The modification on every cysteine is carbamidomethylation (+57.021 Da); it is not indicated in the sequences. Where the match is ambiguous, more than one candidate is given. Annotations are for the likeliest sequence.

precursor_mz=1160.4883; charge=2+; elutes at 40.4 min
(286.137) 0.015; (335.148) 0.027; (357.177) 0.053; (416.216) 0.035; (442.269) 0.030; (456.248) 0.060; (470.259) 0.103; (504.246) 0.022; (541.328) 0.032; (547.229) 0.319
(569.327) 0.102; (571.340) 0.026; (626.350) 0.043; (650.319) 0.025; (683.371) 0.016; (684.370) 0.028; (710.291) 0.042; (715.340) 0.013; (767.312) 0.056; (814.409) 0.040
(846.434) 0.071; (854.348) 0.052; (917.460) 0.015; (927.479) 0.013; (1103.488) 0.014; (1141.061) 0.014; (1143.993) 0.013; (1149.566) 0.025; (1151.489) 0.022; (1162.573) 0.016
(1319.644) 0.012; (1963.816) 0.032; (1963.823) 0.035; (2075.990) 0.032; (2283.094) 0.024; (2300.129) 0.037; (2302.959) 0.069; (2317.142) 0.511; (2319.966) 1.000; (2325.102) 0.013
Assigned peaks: 335.148 = y2 +CR | 547.229 = y4 +PD | 710.291 = y5 +Y | 767.312 = y6 +G | 854.348 = y7 +S | 1963.816 = y17 | 286.137 = b3 +GID | 357.177 = b4 +A | 470.259 = b5 +L | 569.327 = b6 +V | 626.350 = b7 +G | 683.371 = b8 +G | 814.409 = b9 +M | 1103.488 = b11 +CE | 442.269 = a5 | 1151.489 = p-H2O²⁺ | 2319.966 = p
Candidate: GIDALVGGMCETDFSGYPDCR
P(correct): 0.99
Mods: only the fixed ones
Chemical formula: C96H146N26O35S3
Mass error: +0.6 ppm
Intensity explained: 63%
Cleavages seen: 13 of 20
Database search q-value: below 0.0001
From protein: 7-cyano-7-deazaguanine synthase (queC, B8H3X3)
Position in protein: 125-145
Taxon: Caulobacter vibrioides
Observed mass: 2318.962 Da

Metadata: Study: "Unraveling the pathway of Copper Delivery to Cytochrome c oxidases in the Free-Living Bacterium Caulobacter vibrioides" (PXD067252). The sample was taken from Caulobacter vibrioides NA1000. Sample conditions: strain: NA1000; material: whole cells. The peptides result from digestion with trypsin. Instrument for these spectra: timsTOF Pro.